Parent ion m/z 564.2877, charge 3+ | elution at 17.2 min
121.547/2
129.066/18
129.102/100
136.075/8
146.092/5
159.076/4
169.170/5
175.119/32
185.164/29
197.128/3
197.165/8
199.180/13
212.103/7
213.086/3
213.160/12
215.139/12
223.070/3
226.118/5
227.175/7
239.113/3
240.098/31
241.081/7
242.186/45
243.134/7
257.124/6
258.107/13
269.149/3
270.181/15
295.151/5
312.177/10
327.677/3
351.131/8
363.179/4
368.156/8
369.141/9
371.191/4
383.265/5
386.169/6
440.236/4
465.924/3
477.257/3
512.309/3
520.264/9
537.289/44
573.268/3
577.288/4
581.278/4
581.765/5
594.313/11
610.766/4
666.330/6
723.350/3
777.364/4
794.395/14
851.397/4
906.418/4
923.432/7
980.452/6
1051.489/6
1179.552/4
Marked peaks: 129.102 is a1; 242.186 is a2; 537.289 is y4; 175.119 is y1; 240.098 is int. EQ-H2O; 270.181 is b2; 794.395 is y6; 258.107 is int. EQ; 199.180 is int. LL-CO; 215.139 is int. LE-CO; 312.177 is y2; 520.264 is y4-NH3; 368.156 is int. EQQ-H2O; 227.175 is int. LL; 243.134 is int. LE; 923.432 is y7; 257.124 is int. QQ; 666.330 is y5; 386.169 is int. EQQ; 1051.489 is y8; 226.118 is int. PQ; 383.265 is b3; 581.765 is y9-NH3^2; 295.151 is y2-NH3; 777.364 is y6-NH3; 440.236 is y3; 581.278 is y9-H2O^2; 1179.552 is y9; 371.191 is int. LEQ; 363.179 is int. PQH; 512.309 is b4; 269.149 is y4^2
Putative peptide: (cam)-VLLEQQEQEPQHR
Est. probability: 0.65
Runners-up: something unlisted 0.35

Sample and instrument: Protease: trypsin. Fragmentation was done with HCD.